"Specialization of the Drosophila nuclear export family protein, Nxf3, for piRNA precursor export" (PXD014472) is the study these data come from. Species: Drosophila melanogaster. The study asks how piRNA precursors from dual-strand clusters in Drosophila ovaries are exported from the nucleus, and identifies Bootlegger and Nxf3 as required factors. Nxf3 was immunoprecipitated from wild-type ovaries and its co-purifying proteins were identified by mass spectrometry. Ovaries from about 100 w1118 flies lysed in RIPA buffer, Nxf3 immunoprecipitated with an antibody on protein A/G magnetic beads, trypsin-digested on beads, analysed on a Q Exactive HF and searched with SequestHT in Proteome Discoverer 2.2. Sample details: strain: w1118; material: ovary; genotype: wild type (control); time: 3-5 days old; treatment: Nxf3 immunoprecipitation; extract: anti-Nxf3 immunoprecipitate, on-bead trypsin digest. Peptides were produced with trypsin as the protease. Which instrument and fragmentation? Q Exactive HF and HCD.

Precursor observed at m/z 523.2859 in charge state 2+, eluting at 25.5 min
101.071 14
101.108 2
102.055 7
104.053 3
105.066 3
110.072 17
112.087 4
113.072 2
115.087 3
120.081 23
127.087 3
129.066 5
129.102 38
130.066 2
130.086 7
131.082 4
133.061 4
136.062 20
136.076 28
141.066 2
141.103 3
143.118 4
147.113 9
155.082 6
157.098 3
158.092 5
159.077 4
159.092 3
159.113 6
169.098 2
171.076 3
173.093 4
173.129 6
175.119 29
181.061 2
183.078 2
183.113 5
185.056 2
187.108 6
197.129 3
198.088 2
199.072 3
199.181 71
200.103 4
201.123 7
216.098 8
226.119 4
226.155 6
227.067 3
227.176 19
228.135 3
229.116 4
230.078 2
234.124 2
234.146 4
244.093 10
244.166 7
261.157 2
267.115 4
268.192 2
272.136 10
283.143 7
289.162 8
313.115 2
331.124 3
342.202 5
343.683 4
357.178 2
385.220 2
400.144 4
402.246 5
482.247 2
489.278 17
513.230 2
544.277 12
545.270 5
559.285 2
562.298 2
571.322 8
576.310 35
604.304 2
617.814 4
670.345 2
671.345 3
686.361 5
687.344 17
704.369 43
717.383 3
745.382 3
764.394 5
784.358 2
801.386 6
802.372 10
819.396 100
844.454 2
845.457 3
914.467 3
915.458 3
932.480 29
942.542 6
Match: ILDQSSINR
Estimated confidence: near certain
Monoisotopic mass: 1044.5564 Da | Backbone bonds with an ion: 8 of 8 | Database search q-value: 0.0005 | Protein: DnaJ homolog shv (shv, Q9VPQ2) | Protein's organism: Drosophila melanogaster | Neutral mass: 1044.557 Da | Order taken from the database: none
What each peak is:
y7	819.396
a2	199.181
y6	704.369
y5	576.310
y1	175.119
y8	932.480
b2	227.176
y6-NH3	687.344
y4	489.278
imm Q	101.071
int DQ	244.093
y2-NH3	272.136
y7-NH3	802.372
int QS	216.098
y2	289.162
int SI	201.123
y7-H2O	801.386
int SI-CO	173.129
y3	402.246
y6-H2O	686.361
y1-NH3	158.092
b3	342.202
int SI-H2O	183.113
imm R-NH3	112.087
y6-H2O++	343.683
int IN	228.135
int DQS	331.124
y8-NH3	915.458
y8-H2O	914.467
int DQS-H2O	313.115
y5-NH3	559.285
int QS-H2O	198.088
int LDQ	357.178
y3-NH3	385.220